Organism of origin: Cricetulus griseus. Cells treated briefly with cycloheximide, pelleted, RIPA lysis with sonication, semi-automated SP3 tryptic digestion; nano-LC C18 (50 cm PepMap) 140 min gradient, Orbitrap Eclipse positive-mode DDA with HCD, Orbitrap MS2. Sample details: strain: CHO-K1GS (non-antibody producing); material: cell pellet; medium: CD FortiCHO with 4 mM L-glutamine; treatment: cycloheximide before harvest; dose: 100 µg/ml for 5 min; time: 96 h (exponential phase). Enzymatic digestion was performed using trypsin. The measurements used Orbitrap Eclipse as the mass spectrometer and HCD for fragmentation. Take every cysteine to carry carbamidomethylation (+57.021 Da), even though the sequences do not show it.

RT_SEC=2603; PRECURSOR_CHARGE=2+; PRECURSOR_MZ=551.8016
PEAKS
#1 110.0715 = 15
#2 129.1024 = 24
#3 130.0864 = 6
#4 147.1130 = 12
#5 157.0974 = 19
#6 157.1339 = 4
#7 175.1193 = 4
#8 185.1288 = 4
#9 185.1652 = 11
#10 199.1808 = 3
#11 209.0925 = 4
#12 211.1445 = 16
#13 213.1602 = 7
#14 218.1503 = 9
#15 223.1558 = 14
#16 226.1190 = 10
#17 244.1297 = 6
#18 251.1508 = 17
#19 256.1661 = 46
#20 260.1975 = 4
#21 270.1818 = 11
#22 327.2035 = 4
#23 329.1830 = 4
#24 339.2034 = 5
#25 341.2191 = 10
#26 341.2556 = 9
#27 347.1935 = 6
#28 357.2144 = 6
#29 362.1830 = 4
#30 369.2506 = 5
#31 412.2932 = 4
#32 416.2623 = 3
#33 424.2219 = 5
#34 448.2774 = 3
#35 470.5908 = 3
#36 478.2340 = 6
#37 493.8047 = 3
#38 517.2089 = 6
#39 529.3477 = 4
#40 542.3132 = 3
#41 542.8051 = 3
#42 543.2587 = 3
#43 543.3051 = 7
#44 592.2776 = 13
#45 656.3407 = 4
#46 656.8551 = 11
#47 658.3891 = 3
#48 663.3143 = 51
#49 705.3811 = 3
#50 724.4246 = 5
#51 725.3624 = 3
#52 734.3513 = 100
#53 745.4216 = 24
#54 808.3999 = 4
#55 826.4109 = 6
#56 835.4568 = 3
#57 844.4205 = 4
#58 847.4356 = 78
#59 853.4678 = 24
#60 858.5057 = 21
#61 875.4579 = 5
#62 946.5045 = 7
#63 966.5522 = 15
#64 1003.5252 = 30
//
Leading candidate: VGVLAANMEAK 0.99
Mass error: +3.1 ppm; Share of listed intensity explained: 62%; Bond coverage: 10 of 10; Protein: LIM domain and actin binding 1 (Lima1, G3HX69); Position in protein: 501-511; Residues whose order the peaks leave open: none
Fragment assignments: 129.1024 [a2]; 130.0864 [y1-NH3]; 147.1130 [y1]; 157.0974 [b2]; 157.1339 [internal LA-CO]; 185.1288 [internal LA]; 185.1652 [internal VL-CO]; 213.1602 [internal VL]; 218.1503 [y2]; 256.1661 [b3]; 270.1818 [internal GVL]; 329.1830 [y3-H2O]; 341.2191 [internal GVLA]; 341.2556 [a4]; 347.1935 [y3]; 369.2506 [b4]; 424.2219 [y8(2+)]; 478.2340 [y4]; 592.2776 [y5]; 663.3143 [y6]; 734.3513 [y7]; 847.4356 [y8]; 946.5045 [y9]; 1003.5252 [y10]
Probably mixed in: HLEYLSTLK [z=2] - 251.1508 [b2]; 260.1975 [y2]; 448.2774 [y4]; 543.2587 [b4]; 656.3407 [b5]; 724.4246 [y6]; 844.4205 [b7]; 853.4678 [y7]; 966.5522 [y8]